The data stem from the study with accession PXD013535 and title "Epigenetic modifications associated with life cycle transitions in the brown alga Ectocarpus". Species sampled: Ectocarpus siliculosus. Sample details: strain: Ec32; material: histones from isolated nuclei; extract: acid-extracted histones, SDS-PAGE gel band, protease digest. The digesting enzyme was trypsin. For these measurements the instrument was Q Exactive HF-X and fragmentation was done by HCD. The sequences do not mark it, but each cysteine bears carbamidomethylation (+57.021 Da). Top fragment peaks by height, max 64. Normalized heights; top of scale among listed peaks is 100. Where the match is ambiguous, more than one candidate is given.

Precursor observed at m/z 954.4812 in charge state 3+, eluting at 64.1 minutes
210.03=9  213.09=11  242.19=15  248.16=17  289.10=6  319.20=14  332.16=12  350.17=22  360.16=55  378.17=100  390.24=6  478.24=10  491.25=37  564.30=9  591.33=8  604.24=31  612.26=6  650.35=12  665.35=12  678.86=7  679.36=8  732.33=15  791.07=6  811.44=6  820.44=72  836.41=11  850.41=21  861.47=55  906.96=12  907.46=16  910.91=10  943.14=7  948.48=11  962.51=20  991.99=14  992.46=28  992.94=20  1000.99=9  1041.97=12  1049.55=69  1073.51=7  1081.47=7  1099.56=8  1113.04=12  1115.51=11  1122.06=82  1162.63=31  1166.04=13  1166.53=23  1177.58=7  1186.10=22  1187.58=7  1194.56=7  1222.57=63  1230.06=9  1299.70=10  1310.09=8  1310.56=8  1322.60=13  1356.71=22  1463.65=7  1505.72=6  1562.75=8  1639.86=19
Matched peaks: [(213.09, "b2-H2O+"), (242.19, "internal IK"), (248.16, "y2+"), (319.20, "y3+"), (350.17, "a3+"), (360.16, "b3-H2O+"), (378.17, "b3+"), (390.24, "y4+"), (478.24, "internal PSVGH"), (491.25, "b4+"), (564.30, "y6+"), (591.33, "internal PSVGHL"), (604.24, "internal PYNND"), (650.35, "y13++"), (665.35, "y7+"), (678.86, "y14++"), (679.36, "y14++ iso1"), (820.44, "y17++"), (850.41, "b15++"), (861.47, "y9+"), (948.48, "prec-H2O+++"), (962.51, "y10+"), (991.99, "y20++"), (1000.99, "b18++"), (1049.55, "y11+"), (1113.04, "y22-H2O++"), (1122.06, "y22++"), (1162.63, "y12+"), (1177.58, "y23-NH3++"), (1186.10, "y23++"), (1222.57, "b10+"), (1299.70, "y13+"), (1356.71, "y14+"), (1505.72, "b13+"), (1562.75, "b14+"), (1639.86, "y17+")]
Rank 1: [Acetyl]-TSFIKPYNNDPSVGHLSTPVTSSAATK
Assignment confidence: very high, 99%
Elemental formula: C126H197N33O43; Precursor error: -0.9 ppm; Share of listed intensity explained: 75%; Bond coverage: 16 of 26; Protein match: Photosystem I reaction center subunit XI (psaL, D1J7C4); Neutral mass: 2860.422 Da; Order not shown by the fragments: T1-F3, P6-Y7, N8-D10, P11-V13, P19-V20, T26-K27